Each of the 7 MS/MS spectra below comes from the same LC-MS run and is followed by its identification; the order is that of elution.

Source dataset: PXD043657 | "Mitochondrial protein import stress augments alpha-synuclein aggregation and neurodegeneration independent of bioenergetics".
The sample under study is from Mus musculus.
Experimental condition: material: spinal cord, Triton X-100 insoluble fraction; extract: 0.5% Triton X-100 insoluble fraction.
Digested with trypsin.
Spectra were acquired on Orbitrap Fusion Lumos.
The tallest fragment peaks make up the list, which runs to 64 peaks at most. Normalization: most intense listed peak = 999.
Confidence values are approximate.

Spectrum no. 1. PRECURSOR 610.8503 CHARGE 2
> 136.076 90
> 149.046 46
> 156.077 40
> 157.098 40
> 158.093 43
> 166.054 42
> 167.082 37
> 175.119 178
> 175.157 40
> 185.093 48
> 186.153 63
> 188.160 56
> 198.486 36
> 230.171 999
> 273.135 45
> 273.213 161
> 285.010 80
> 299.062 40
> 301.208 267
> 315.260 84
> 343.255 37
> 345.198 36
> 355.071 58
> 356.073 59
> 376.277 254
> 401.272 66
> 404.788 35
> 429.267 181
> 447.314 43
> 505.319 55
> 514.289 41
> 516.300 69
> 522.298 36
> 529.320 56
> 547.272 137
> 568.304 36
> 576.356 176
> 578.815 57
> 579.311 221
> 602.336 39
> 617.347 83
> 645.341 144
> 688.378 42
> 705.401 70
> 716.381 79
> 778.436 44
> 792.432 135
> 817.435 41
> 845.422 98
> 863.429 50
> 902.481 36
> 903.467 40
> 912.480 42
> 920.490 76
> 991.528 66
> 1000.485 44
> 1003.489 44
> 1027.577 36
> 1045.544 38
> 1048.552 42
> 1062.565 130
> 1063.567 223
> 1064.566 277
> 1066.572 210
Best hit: (tmt)-AQSEAEK(tmt) (very high, 99%)
Error: +3.8 ppm | Intensity explained: 49%
Assignments:
m/z 230.171: cleaved tag
m/z 273.213: a1
m/z 301.208: b1
m/z 376.277: y1
m/z 401.272: a2
m/z 429.267: b2
m/z 505.319: y2
m/z 516.300: b3
m/z 576.356: y3
m/z 602.336: precursor-NH3^2+
m/z 617.347: a4
m/z 645.341: b4
m/z 688.378: y4-NH3
m/z 705.401: y4
m/z 716.381: b5
m/z 792.432: y5
m/z 845.422: b6
m/z 902.481: y6-H2O
m/z 903.467: y6-NH3
m/z 920.490: y6

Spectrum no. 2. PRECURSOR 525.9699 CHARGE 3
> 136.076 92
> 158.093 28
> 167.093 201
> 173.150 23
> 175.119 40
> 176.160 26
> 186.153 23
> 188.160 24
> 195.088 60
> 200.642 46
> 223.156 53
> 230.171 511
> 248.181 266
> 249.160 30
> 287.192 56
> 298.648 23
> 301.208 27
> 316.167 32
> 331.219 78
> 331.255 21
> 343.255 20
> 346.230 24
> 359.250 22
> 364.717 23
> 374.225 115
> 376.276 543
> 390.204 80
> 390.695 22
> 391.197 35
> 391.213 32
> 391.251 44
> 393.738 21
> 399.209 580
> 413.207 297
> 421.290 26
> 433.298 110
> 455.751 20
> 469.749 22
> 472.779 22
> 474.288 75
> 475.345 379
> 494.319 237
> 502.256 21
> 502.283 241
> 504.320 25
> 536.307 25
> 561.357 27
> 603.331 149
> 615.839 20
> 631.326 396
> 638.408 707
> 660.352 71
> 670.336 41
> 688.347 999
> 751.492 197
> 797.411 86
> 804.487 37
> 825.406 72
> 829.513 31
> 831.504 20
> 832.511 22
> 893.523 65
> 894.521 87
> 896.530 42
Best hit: (tmt)-GSQEGHIYVK(tmt) (very high, 99%)
Error: +3.6 ppm | Intensity explained: 69% | From protein: Opalin (Opalin, Q7M750)
Assignments:
m/z 136.076: Y immonium
m/z 167.093: GH-CO internal
m/z 195.088: GH internal
m/z 230.171: cleaved tag
m/z 287.192: b1
m/z 346.230: a2
m/z 359.250: y1-NH3
m/z 374.225: b2
m/z 376.276: y1
m/z 413.207: b6^2+
m/z 469.749: b7^2+
m/z 474.288: a3
m/z 475.345: y2
m/z 502.283: b3
m/z 603.331: a4
m/z 631.326: b4
m/z 638.408: y3
m/z 660.352: a5
m/z 670.336: b5-H2O
m/z 688.347: b5
m/z 751.492: y4
m/z 797.411: a6
m/z 825.406: b6

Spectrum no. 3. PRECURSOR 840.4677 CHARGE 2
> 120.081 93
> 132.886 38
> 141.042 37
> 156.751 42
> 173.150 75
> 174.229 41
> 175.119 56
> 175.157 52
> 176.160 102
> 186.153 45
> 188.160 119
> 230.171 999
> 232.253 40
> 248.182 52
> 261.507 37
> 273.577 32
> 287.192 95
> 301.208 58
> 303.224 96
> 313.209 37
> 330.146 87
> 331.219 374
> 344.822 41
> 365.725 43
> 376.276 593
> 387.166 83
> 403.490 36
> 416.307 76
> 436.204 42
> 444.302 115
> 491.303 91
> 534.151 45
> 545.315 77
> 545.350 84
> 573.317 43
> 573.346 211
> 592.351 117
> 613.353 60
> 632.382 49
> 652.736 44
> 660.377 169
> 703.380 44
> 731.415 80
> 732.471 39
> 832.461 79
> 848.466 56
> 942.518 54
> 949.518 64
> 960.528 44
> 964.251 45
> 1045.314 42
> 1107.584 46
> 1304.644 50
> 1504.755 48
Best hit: (tmt)-TIESATQQTDK(tmt) (very high, 99%)
Error: +3.9 ppm | Intensity explained: 66% | From protein: Signal recognition particle subunit SRP72 (Srp72, F8VQC1)
Assignments:
m/z 230.171: cleaved tag
m/z 303.224: a1
m/z 331.219: b1
m/z 376.276: y1
m/z 416.307: a2
m/z 444.302: b2
m/z 491.303: y2
m/z 545.350: a3
m/z 573.346: b3
m/z 592.351: y3
m/z 632.382: a4
m/z 660.377: b4
m/z 703.380: y4-NH3
m/z 731.415: b5
m/z 832.461: b6
m/z 848.466: y5
m/z 942.518: b7-H2O
m/z 949.518: y6
m/z 960.528: b7
m/z 1107.584: y8
m/z 1304.644: b10

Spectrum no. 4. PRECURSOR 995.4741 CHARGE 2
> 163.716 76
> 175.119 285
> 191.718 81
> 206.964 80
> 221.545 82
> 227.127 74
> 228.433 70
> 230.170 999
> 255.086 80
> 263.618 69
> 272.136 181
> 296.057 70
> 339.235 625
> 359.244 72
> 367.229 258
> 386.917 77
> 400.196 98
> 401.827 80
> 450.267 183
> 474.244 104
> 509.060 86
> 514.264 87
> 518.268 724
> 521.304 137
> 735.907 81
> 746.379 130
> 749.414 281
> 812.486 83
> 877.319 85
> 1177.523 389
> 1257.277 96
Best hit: (tmt)-HM(ox)ALDMGNEIDTQNR (high, 90%)
Error: +4.5 ppm | Intensity explained: 75% | From protein: Synaptosomal-associated protein 25 (Snap25, P60879)
Assignments:
m/z 175.119: y1
m/z 230.170: cleaved tag
m/z 272.136: y2-NH3
m/z 339.235: a1
m/z 367.229: b1
m/z 400.196: y3-NH3
m/z 450.267: b2-CH4SO
m/z 514.264: b2
m/z 518.268: y4
m/z 521.304: b3-CH4SO
m/z 746.379: y6
m/z 749.414: b5-CH4SO
m/z 1177.523: y10

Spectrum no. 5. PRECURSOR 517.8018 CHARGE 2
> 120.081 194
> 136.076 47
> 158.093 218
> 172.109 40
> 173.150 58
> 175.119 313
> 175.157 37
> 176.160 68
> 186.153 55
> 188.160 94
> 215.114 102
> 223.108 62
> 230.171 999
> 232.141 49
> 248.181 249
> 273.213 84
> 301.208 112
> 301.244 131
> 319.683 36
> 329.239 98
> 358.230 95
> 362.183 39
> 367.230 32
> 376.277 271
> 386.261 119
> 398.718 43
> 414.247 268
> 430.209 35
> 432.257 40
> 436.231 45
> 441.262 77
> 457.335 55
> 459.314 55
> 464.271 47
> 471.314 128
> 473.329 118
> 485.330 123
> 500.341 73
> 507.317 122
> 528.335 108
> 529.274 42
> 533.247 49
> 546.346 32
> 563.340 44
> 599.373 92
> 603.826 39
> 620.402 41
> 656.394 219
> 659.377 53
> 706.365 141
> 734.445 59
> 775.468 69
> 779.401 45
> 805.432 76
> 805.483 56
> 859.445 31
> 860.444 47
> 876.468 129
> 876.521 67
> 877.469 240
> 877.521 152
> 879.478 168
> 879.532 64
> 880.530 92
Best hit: (tmt)-VGVNGFGR (very high, 99%)
Error: +1.8 ppm | Intensity explained: 43%
Assignments:
m/z 120.081: F immonium
m/z 158.093: y1-NH3
m/z 175.119: y1
m/z 215.114: y2-NH3
m/z 230.171: cleaved tag
m/z 232.141: y2
m/z 301.244: a1
m/z 329.239: b1
m/z 362.183: y3-NH3
m/z 386.261: b2
m/z 436.231: y4
m/z 457.335: a3
m/z 485.330: b3
m/z 533.247: y5-NH3
m/z 599.373: b4
m/z 656.394: b5
m/z 706.365: y7

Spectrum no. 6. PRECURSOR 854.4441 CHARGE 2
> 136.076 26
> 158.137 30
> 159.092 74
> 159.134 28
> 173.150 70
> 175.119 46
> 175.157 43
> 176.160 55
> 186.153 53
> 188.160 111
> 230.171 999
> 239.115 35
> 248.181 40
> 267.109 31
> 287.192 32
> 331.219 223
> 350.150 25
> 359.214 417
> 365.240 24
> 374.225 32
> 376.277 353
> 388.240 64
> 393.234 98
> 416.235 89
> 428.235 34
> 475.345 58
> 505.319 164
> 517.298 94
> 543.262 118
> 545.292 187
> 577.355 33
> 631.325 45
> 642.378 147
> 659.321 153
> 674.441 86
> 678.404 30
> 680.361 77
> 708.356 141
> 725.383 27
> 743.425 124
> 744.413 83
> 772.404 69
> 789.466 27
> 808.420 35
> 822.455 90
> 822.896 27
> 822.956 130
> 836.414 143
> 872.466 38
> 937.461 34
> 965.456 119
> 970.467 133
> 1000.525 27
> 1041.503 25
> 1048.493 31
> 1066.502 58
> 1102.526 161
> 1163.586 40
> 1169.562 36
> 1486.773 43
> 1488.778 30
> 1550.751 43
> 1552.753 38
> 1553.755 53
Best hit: (tmt)-EWYQETHEK(tmt) (very high, 99%)
Error: +3.9 ppm | Intensity explained: 60% | From protein: Microtubule-associated protein 1B (Map1b, P14873)
Assignments:
m/z 136.076: Y immonium
m/z 159.092: W immonium
m/z 230.171: cleaved tag
m/z 239.115: TH internal
m/z 267.109: HE internal
m/z 331.219: a1
m/z 350.150: WY internal
m/z 359.214: b1
m/z 376.277: y1
m/z 505.319: y2
m/z 517.298: a2
m/z 545.292: b2
m/z 642.378: y3
m/z 680.361: a3
m/z 708.356: b3
m/z 743.425: y4
m/z 808.420: a4
m/z 836.414: b4
m/z 872.466: y5
m/z 937.461: a5
m/z 965.456: b5
m/z 1000.525: y6
m/z 1048.493: b6-H2O
m/z 1066.502: b6
m/z 1163.586: y7
Probable co-eluting peptide: (tmt)-GEENLM(ox)DAQVK(tmt)/2 at m/z 854.46, with b2 416.235, y2 475.345, b4 659.321, y4 674.441, b5 772.404, y5 789.466

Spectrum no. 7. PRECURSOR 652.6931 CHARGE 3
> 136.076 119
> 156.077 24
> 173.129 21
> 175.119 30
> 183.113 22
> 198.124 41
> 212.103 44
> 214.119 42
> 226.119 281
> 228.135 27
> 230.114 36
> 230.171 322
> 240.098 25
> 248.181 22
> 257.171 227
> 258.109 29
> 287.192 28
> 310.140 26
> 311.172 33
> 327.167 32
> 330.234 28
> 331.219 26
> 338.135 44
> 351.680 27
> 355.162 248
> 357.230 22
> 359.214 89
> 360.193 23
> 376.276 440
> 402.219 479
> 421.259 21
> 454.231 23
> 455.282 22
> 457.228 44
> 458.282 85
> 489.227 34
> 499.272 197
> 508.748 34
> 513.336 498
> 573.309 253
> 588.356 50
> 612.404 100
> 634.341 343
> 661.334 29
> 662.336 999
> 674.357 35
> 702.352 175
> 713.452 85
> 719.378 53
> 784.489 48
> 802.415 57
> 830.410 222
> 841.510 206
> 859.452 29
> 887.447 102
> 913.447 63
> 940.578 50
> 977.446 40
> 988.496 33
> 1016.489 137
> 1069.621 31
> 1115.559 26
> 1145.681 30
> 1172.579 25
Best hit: (tmt)-GDPYPQEVGATVHK(tmt) (very high, 99%)
Error: +2.9 ppm | Intensity explained: 76% | From protein: Ferrochelatase, mitochondrial (Fech, P22315)
Assignments:
m/z 136.076: Y immonium
m/z 198.124: PQ-CO internal
m/z 212.103: GAT-H2O internal
m/z 226.119: PQ internal
m/z 228.135: VGA internal
m/z 230.114: GAT internal
m/z 230.171: cleaved tag
m/z 240.098: QE-H2O internal
m/z 257.171: y2^2+
m/z 258.109: QE internal
m/z 287.192: b1
m/z 355.162: PQE internal
m/z 357.230: y4^2+
m/z 376.276: y1
m/z 402.219: b2
m/z 421.259: y6^2+
m/z 454.231: PQEV internal
m/z 499.272: b3
m/z 513.336: y2
m/z 612.404: y3
m/z 634.341: a4
m/z 662.336: b4
m/z 713.452: y4
m/z 784.489: y5
m/z 841.510: y6
m/z 859.452: a6
m/z 887.447: b6
m/z 940.578: y7
m/z 988.496: a7
m/z 1016.489: b7
m/z 1069.621: y8
m/z 1115.559: b8
m/z 1172.579: b9